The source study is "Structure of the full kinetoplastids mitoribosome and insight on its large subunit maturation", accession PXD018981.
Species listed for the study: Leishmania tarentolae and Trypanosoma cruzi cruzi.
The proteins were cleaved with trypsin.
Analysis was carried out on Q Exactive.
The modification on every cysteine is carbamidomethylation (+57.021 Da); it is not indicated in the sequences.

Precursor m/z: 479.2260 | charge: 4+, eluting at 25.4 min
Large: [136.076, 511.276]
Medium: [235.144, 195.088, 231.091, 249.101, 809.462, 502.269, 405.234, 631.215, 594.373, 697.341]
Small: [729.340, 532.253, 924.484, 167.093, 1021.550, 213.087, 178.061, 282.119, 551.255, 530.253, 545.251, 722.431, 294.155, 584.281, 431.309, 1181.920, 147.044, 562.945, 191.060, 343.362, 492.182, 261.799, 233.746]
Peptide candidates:
- YVGHSM(+15.99)SDPDSQYRKK (99%)
Elemental formula: C81H124N24O28S; Intensity explained: 78%; Bond coverage: 10 of 15; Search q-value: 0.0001; Residues the ladder does not order: S5-D8, R14-K16
Fragment annotation:
136.076  imm(Y)
511.276  y8++
235.144  a2
195.088  int. GH
809.462  y6
502.269  y8-H2O++
405.234  y6++
594.373  y4
697.341  y12-CH4SO++
729.340  y12++
532.253  y13+++
924.484  y7
167.093  int. GH-CO
1021.550  y8
213.087  int. DP
282.119  int. GHS
551.255  y14+++
722.431  y5
294.155  int. VGH
584.281  y15+++
431.309  y3